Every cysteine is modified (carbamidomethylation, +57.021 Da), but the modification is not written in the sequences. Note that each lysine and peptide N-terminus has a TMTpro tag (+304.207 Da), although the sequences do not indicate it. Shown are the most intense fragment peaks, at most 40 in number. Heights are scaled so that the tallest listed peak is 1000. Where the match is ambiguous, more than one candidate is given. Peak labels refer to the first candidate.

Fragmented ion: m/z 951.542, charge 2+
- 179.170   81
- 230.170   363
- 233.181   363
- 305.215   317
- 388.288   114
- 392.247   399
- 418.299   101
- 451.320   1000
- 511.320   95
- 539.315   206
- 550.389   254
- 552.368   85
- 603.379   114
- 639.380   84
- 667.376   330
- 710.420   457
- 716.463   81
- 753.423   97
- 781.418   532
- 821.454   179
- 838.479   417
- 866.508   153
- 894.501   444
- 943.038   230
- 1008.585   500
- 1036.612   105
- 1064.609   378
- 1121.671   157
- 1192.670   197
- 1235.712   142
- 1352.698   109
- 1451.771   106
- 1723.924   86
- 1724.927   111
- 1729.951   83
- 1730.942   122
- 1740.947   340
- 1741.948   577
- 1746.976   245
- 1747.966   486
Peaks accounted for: 451.320 is y1; 781.418 is b4; 1008.585 is y6; 710.420 is y3; 894.501 is b5; 838.479 is y4; 392.247 is b1; 1064.609 is b7; 667.376 is b3; 305.215 is cleaved tag; 550.389 is y2; 943.038 is precursor-NH3^2+; 539.315 is b2; 1192.670 is b8; 821.454 is y4-NH3; 1121.671 is y7; 866.508 is a5; 1235.712 is y8; 1352.698 is b9; 1451.771 is b10; 1036.612 is a7; 753.423 is a4; 511.320 is a2; 639.380 is a3
ID: SFQNLGIQCVK (prob. 99%)
Modifications: only the fixed ones
Elemental formula: C72[13C]14H142N18[15N]4O23S
Explained intensity: 67%
Bond coverage: 9 of 10
Protein match: Transcription factor p65 (RELA, Q04206)
Residues: 112-122
Organism: Homo sapiens
Neutral mass: 1901.069 Da
Peptide ends: one end was not made by the enzyme

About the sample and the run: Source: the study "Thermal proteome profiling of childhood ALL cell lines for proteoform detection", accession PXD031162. This sample is of Homo sapiens origin. Protein cleavage by trypsin. Peptides were fragmented with HCD and the spectra were recorded on Q Exactive HF.